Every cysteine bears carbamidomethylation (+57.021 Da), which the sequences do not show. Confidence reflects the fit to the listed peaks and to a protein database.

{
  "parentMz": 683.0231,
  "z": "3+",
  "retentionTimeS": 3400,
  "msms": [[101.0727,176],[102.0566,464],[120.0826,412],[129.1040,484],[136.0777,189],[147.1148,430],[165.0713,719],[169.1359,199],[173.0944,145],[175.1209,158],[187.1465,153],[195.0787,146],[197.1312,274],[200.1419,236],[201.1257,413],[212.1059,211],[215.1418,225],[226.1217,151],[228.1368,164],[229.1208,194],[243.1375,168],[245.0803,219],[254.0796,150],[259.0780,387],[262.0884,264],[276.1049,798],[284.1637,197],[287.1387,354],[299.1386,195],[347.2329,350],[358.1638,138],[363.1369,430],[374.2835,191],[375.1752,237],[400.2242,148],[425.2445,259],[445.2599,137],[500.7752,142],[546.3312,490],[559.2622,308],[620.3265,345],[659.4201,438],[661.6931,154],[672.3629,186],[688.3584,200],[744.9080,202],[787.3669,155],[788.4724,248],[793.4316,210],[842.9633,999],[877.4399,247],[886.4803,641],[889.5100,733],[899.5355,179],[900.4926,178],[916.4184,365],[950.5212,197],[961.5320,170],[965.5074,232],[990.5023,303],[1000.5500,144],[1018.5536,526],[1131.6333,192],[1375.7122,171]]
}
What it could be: {"M(+15.99)QSPVLDELETEIGDKVK": "99%"}
Modified residues: oxidation on M1
Elemental formula: C87H147N21O33S
Mass error: +13.9 ppm
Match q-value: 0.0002
Source protein: Thioredoxin (trxA, A0AAW9K564)
Protein positions: 33-50
Species: Carnobacterium maltaromaticum
Precursor neutral mass: 2046.047 Da
Interpreted peaks:
m/z 842.9633: y15(2+)
m/z 276.1049: b2
m/z 889.5100: y8
m/z 886.4803: y16(2+)
m/z 1018.5536: y9
m/z 546.3312: y5
m/z 129.1040: y1-H2O
m/z 102.0566: immonium E
m/z 659.4201: y6
m/z 147.1148: y1
m/z 363.1369: b3
m/z 201.1257: internal-LD-CO
m/z 259.0780: b2-NH3
m/z 916.4184: b8
m/z 559.2622: b5
m/z 197.1312: internal-PV
m/z 425.2445: internal-PVLD
m/z 965.5074: b9-CH4SO
m/z 215.1418: internal-EL-CO
m/z 245.0803: internal-DE
m/z 212.1059: b2-CH4SO
m/z 744.9080: y13(2+)
m/z 688.3584: y12(2+)
m/z 169.1359: internal-PV-CO
m/z 284.1637: internal-SPV
m/z 299.1386: b3-CH4SO
m/z 229.1208: internal-LD
m/z 1131.6333: y10
m/z 374.2835: y3
m/z 101.0727: immonium Q
m/z 1375.7122: y12
m/z 243.1375: internal-EL
m/z 661.6931: prec-CH4SO(3+)
m/z 400.2242: internal-GDKV
m/z 1000.5500: y9-H2O
m/z 500.7752: y9-H2O(2+)
m/z 358.1638: internal-LDE
m/z 445.2599: y8(2+)

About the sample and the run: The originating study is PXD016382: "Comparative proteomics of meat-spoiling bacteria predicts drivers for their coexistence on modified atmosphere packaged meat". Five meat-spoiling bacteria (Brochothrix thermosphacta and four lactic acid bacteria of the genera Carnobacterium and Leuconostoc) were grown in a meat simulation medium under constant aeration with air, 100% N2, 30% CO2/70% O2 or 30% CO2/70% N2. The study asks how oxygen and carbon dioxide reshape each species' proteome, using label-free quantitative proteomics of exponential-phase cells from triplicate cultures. The sample: material: bacterial cells; medium: meat simulation medium; time: exponential growth phase. Protein cleavage by trypsin. How were the spectra acquired? On Q Exactive HF-X, using HCD.